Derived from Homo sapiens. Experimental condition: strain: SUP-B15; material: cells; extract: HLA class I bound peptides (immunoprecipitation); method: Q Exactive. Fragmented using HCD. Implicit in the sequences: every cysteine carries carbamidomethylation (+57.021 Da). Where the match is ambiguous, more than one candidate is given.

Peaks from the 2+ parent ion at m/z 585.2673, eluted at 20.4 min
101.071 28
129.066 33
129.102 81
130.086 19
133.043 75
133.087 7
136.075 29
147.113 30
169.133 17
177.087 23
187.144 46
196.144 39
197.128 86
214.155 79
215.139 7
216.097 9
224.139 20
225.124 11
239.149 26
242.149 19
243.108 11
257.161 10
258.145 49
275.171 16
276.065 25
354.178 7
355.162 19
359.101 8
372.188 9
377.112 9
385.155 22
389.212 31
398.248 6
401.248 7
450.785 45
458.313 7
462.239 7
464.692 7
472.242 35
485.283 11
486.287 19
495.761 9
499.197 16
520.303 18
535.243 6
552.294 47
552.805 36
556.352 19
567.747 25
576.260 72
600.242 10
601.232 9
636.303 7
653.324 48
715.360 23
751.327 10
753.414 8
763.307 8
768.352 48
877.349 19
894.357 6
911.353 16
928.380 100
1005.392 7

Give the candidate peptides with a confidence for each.
QICDTYNQK
Probability correct: 99%

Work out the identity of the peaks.
101.071 a1+, 129.102 y1-H2O+, 130.086 y1-NH3+, 133.043 C(cam) immonium, 136.075 Y immonium, 147.113 y1+, 214.155 a2+, 224.139 b2-H2O+, 225.124 b2-NH3+, 242.149 b2+, 243.108 int(NQ), 257.161 y2-H2O+, 258.145 y2-NH3+, 275.171 y2+, 276.065 int(CD), 359.101 int(CDT-H2O), 372.188 y3-NH3+, 377.112 int(CDT), 385.155 b3-NH3+, 389.212 y3+, 464.692 y7++, 499.197 b4-H2O+, 535.243 y4-NH3+, 576.260 precursor-H2O++, 600.242 b5-H2O+, 601.232 b5-NH3+, 636.303 y5-NH3+, 653.324 y5+, 751.327 y6-NH3+, 763.307 b6-H2O+, 768.352 y6+, 877.349 b7-H2O+, 911.353 y7-NH3+, 928.380 y7+

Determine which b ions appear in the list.
b2.

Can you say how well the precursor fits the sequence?
Using the theoretical m/z of 585.2664, one obtains an error of +1.5 ppm.

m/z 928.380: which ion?
m/z 928.380: y7+, the last 7 residues (CDTYNQK), charge 1+.